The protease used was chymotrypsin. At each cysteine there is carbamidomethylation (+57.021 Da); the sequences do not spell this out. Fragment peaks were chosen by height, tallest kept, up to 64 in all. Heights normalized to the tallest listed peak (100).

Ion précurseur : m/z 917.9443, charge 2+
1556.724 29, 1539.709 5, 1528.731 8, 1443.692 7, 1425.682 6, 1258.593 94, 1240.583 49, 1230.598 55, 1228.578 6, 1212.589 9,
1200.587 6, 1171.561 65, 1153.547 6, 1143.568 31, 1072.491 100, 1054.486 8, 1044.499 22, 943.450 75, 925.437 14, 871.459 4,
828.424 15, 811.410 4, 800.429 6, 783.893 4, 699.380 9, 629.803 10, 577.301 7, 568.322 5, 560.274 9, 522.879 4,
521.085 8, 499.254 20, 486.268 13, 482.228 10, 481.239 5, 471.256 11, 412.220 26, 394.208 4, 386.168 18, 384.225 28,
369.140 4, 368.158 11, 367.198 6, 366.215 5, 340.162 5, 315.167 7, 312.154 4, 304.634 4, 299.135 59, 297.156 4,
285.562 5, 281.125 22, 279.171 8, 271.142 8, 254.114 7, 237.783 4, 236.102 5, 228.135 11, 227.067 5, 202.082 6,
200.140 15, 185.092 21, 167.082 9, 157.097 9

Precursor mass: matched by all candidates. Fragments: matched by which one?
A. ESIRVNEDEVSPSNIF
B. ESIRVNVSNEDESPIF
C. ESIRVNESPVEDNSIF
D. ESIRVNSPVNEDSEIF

Answer: A
Ion matches (b and y): 11 for A, 4 for B, 5 for C and 4 for D.

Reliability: almost certain
Peak identities: {"b9": 1072.491, "b11": 1258.593, "b8": 943.450, "b10": 1171.561, "internal PSN": 299.135, "a11": 1230.598, "b11-18": 1240.583, "a10": 1143.568, "b14": 1556.724, "internal PSNI": 412.220, "internal PSN-18": 281.125, "a9": 1044.499, "internal SP": 185.092, "internal SPSN": 386.168, "b7": 828.424, "internal NI-28": 200.140, "b8-18": 925.437, "b4": 486.268, "internal NI": 228.135, "b11^2+": 629.803, "b6": 699.380, "y5-17": 560.274, "internal SP-18": 167.082, "internal SP-28": 157.097, "y2": 279.171, "b9-18": 1054.486, "a14": 1528.731, "y5": 577.301, "internal SNI": 315.167, "internal SN": 202.082, "b10-18": 1153.547, "a7": 800.429, "b14-17": 1539.709, "b3-18": 312.154, "internal SNI-18": 297.156}